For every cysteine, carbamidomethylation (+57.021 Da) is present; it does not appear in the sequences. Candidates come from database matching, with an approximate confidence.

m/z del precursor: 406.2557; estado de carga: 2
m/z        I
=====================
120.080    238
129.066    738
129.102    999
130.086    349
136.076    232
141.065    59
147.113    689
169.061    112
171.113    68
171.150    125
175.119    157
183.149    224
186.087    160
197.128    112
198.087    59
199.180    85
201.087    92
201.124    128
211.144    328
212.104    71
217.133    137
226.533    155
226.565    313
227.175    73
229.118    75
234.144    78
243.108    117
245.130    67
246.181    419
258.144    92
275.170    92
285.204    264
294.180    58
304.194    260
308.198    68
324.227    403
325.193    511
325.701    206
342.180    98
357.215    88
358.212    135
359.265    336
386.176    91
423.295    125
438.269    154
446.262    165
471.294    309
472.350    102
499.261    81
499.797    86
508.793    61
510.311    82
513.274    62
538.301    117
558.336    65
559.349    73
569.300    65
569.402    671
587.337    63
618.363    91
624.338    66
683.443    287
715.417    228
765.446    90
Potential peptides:
1) GANPILVK | secure
PTMs: none | Share of listed intensity explained: 46% | Cleavages seen: 6 of 7 | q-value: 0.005 | Organism: Fervidobacterium changbaicum | Measured neutral mass: 810.497 Da | Specificity: one end was not made by the enzyme
Annotated peaks:
129.066	b2
129.102	y1-H2O
130.086	y1-NH3
147.113	y1
243.108	b3
246.181	y2
285.204	y5++
324.227	PIL internal
359.265	y3
423.295	PILV internal
438.269	NPIL internal
472.350	y4
569.402	y5
683.443	y6

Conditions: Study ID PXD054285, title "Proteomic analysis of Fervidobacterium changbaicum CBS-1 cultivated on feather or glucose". The specimen is from Fervidobacterium changbaicum. The sample: strain: CBS-1; genome: CP026721. Digestion was done with trypsin. Instrument | Orbitrap Exploris 480.